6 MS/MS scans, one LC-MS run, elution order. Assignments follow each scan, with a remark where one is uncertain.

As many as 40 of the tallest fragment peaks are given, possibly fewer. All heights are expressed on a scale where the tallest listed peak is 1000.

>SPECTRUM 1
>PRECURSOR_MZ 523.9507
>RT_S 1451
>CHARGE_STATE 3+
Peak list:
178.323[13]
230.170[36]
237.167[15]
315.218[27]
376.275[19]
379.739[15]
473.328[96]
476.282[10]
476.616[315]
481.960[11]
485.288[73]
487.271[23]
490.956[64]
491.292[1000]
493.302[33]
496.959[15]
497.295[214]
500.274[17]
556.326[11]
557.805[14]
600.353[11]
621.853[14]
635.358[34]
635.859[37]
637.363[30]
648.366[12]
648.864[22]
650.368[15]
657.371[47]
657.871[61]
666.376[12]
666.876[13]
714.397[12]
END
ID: [TMT6plex]-S[Phospho]TSLNERPK[TMT6plex]
P(correct): 0.40
Also possible: [TMT6plex]-STS[Phospho]LNERPK[TMT6plex] [0.35]; [TMT6plex]-ST[Phospho]SLNERPK[TMT6plex] [0.20]
The site of the modification is ambiguous.
Precursor neutral mass: 1568.830 Da
What each peak is under the best match: 376.275 -> y1+ +K[TMT6plex]; 473.328 -> y2+ +P; 237.167 -> y2++; 315.218 -> y3++ +R; 379.739 -> y4++ +E; 493.302 -> y6++ +LN; 487.271 -> b3-H3PO4+; 600.353 -> b4-H3PO4+; 714.397 -> b5-H3PO4+; 500.274 -> b7-H3PO4++; 491.292 -> precursor-H3PO4+++; 230.170 -> whole tag

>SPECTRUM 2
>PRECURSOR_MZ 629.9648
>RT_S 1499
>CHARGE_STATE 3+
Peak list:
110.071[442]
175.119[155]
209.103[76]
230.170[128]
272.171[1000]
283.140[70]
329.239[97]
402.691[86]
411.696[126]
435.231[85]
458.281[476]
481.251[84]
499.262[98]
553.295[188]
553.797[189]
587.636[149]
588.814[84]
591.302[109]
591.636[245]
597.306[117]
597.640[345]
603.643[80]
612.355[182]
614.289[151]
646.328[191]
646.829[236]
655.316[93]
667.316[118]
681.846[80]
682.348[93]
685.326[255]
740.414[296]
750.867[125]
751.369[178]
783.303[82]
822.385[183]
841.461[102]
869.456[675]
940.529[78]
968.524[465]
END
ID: [TMT6plex]-VEPGQEVHADASS[Phospho]PR
P(correct): 0.90
Also possible: [TMT6plex]-VEPGQEVHADAS[Phospho]SPR [0.10]
The site of the modification is ambiguous.
Bonds covered: 12 of 14
Precursor neutral mass: 1886.873 Da
Order not fixed by the main ion series: P3-G4, S12-S13
What each peak is under the best match: 175.119 -> y1+ +R; 272.171 -> y2+ +P; 783.303 -> y7+; 329.239 -> b1+ +[TMT6plex]-V; 458.281 -> b2+ +E; 612.355 -> b4+ +PG; 740.414 -> b5+ +Q; 869.456 -> b6+ +E; 968.524 -> b7+ +V; 553.295 -> b8++ +H; 588.814 -> b9++ +A; 646.328 -> b10++ +D; 681.846 -> b11++ +A; 499.262 -> y5-H3PO4+; 614.289 -> y6-H3PO4+; 685.326 -> y7-H3PO4+; 822.385 -> y8-H3PO4+; 411.696 -> y8-H3PO4++; 841.461 -> a6+; 940.529 -> a7+; 597.306 -> precursor-H3PO4+++; 209.103 -> internal HA; 283.140 -> internal PGQ; 110.071 -> imm. H; 230.170 -> whole tag; 553.797 -> b8++ M+1; 646.829 -> b10++ M+1; 682.348 -> b11++ M+1

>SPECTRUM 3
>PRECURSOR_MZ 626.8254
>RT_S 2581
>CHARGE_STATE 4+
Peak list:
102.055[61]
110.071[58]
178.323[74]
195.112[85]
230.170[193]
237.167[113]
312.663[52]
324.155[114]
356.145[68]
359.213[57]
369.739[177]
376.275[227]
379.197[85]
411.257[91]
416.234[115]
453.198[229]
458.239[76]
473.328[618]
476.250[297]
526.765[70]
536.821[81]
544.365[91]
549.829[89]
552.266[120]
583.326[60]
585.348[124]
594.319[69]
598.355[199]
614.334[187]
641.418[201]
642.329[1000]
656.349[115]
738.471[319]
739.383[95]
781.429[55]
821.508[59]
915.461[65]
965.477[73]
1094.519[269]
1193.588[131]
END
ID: [TMT6plex]-EGPEPPEEVPPPTT[Phospho]PPAPK[TMT6plex]
P(correct): 0.98
Also possible: none
Bonds covered: 12 of 18
Precursor neutral mass: 2503.272 Da
Order not fixed by the main ion series: P3-E4, P6-E7, P10-T14
What each peak is: 376.275 -> y1+ +K[TMT6plex]; 473.328 -> y2+ +P; 237.167 -> y2++; 544.365 -> y3+ +A; 641.418 -> y4+ +P; 738.471 -> y5+ +P; 369.739 -> y5++; 656.349 -> y10++; 359.213 -> b1+ +[TMT6plex]-E; 416.234 -> b2+ +G; 642.329 -> b4+ +PE; 739.383 -> b5+ +P; 965.477 -> b7+ +PE; 1094.519 -> b8+ +E; 1193.588 -> b9+ +V; 821.508 -> y6-H3PO4+; 411.257 -> y6-H3PO4++; 614.334 -> a4+; 195.112 -> internal PP; 324.155 -> internal PEP; 356.145 -> internal PEE; 453.198 -> internal EPPE; 552.266 -> internal PPEEV; 102.055 -> imm. E; 230.170 -> whole tag

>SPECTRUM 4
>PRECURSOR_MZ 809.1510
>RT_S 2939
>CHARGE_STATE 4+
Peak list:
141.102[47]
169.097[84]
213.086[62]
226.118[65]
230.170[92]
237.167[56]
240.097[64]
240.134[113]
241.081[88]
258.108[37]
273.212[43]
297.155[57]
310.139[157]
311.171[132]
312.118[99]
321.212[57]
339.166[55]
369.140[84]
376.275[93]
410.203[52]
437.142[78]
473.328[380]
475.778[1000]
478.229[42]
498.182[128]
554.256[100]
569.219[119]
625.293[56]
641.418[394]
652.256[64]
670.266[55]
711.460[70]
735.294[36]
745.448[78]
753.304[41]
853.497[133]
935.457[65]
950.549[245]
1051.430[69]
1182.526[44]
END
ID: [Acetyl]-MSEAGEATTGGTTLPQAAADAPAAAPPDPAPK[TMT6plex]
P(correct): 0.60
Also possible: none
Precursor neutral mass: 3232.575 Da
What each peak is: 376.275 -> y1+ +K[TMT6plex]; 473.328 -> y2+ +P; 237.167 -> y2++; 641.418 -> y4+ +PA; 321.212 -> y4++; 853.497 -> y6+ +PD; 950.549 -> y7+ +P; 475.778 -> y7++; 141.102 -> internal AP-CO; 169.097 -> internal AP; 213.086 -> internal PD; 226.118 -> internal PQ; 240.097 -> internal EAG-H2O; 240.134 -> internal APA; 258.108 -> internal EAG; 297.155 -> internal PQA; 310.139 -> internal PPD; 311.171 -> internal APAA; 478.229 -> internal PPDPA; 554.256 -> internal PQAAAD; 230.170 -> whole tag

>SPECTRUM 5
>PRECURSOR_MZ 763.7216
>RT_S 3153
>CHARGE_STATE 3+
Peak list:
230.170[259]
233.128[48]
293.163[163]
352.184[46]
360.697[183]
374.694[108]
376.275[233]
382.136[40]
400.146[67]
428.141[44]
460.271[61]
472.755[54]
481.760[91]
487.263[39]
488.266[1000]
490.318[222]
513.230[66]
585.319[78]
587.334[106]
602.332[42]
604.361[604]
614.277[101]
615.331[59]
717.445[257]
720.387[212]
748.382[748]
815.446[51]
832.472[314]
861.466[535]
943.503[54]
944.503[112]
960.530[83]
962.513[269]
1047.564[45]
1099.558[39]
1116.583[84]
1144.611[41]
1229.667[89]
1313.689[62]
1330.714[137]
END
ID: [TMT6plex]-SGNPYITLS[Phospho]SQDINNK[TMT6plex]
P(correct): 0.95
Also possible: none
Bonds covered: 12 of 15
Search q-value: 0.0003
Precursor neutral mass: 2288.143 Da
Order not fixed by the main ion series: S1-N3, L8-S9
What each peak is: 376.275 -> y1+ +K[TMT6plex]; 490.318 -> y2+ +N; 604.361 -> y3+ +N; 717.445 -> y4+ +I; 832.472 -> y5+ +D; 960.530 -> y6+ +Q; 1047.564 -> y7+ +S; 488.266 -> b3+ +[TMT6plex]-SGN; 585.319 -> b4+ +P; 748.382 -> b5+ +Y; 861.466 -> b6+ +I; 962.513 -> b7+ +T; 587.334 -> y3-NH3+; 815.446 -> y5-NH3+; 943.503 -> y6-NH3+; 1116.583 -> y8-H3PO4+; 1229.667 -> y9-H3PO4+; 615.331 -> y9-H3PO4++; 1330.714 -> y10-H3PO4+; 944.503 -> b7-H2O+; 1144.611 -> b9-H3PO4+; 460.271 -> a3+; 720.387 -> a5+; 382.136 -> internal TLS[Phospho]; 230.170 -> whole tag

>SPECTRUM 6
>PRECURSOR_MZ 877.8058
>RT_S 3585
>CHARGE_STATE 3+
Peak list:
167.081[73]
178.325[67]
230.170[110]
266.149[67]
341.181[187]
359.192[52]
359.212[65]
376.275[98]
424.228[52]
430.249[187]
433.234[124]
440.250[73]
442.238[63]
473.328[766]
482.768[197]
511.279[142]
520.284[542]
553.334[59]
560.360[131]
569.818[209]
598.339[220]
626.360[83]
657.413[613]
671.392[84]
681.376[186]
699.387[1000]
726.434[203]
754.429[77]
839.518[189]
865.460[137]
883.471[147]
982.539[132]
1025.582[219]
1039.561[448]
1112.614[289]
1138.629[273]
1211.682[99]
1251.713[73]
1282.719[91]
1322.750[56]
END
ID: [TMT6plex]-EAPATPSVGVIAVSGEIS[Phospho]PSPK[TMT6plex]
P(correct): 0.99
Also possible: none
Bonds covered: 14 of 21
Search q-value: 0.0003
Precursor neutral mass: 2630.396 Da
Order not fixed by the main ion series: P3-A4, P6-S7, V13-S18
What each peak is: 376.275 -> y1+ +K[TMT6plex]; 473.328 -> y2+ +P; 560.360 -> y3+ +S; 657.413 -> y4+ +P; 359.212 -> b1+ +[TMT6plex]-E; 430.249 -> b2+ +A; 598.339 -> b4+ +PA; 699.387 -> b5+ +T; 883.471 -> b7+ +PS; 982.539 -> b8+ +V; 1039.561 -> b9+ +G; 1138.629 -> b10+ +V; 1251.713 -> b11+ +I; 1322.750 -> b12+ +A; 726.434 -> y5-H3PO4+; 839.518 -> y6-H3PO4+; 1025.582 -> y8-H3PO4+; 1112.614 -> y9-H3PO4+; 1211.682 -> y10-H3PO4+; 1282.719 -> y11-H3PO4+; 681.376 -> b5-H2O+; 865.460 -> b7-H2O+; 671.392 -> a5+; 341.181 -> internal APAT; 440.250 -> internal PSVGV; 553.334 -> internal PSVGVI; 230.170 -> whole tag

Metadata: Sampled organism(s): Mus musculus. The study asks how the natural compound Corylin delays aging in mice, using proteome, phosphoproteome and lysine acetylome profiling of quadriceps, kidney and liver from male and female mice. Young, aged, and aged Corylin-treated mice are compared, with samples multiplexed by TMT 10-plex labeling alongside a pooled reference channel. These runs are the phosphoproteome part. The sample: strain: C57BL/6J; material: quadriceps muscle; extract: TiO2 phosphopeptide enrichment (acetyl-lysine flow-through); sex: female; mixed groups: young, aged, aged + Corylin, pooled reference. Protein digestion was performed with trypsin. Which instrument? Orbitrap Fusion Lumos.